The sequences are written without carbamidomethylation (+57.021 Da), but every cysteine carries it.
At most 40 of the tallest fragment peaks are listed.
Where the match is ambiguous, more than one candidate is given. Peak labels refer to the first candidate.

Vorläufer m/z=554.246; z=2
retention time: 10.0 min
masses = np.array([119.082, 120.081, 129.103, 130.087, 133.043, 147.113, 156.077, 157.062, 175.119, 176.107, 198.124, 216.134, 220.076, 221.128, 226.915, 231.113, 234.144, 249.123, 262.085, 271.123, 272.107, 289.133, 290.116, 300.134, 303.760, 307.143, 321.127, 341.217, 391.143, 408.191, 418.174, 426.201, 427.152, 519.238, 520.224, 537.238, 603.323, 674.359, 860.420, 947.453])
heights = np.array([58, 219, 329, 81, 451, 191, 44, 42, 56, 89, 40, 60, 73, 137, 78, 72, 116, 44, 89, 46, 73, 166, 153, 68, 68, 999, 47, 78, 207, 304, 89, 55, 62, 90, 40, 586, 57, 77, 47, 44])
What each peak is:
ion	m/z
a1	133.04
y1	175.12
a2	220.08
y5	603.32
y6	674.36
y8	860.42
y9	947.45
Proposed sequence: CSGEATVNNR
Reliability: probable
Modified residues: only the fixed ones
Elemental formula: C41H70N16O18S
Calculated monoisotopic mass: 1106.4775 Da
Bond coverage: 5 of 9
Neutral mass: 1106.477 Da
Order not shown by the fragments: G3-E4, T6-N9

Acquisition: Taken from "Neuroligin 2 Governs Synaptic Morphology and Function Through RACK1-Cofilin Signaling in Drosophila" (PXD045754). Sample source (organism): Drosophila melanogaster. The study asks how Drosophila Neuroligin 2 (DNlg2) controls F-actin assembly at the neuromuscular junction. Mass spectrometry was used to find DNlg2-interacting proteins. One experiment used GFP-Trap pull-down of EGFP-tagged DNlg2 against a GFP-only control. The other used GST pull-downs of the extracellular and intracellular DNlg2 fragments incubated with adult fly head lysate. Experimental condition: extract: affinity pull-down. The proteins had been digested by trypsin. Instrument: Q Exactive (fragmentation by HCD).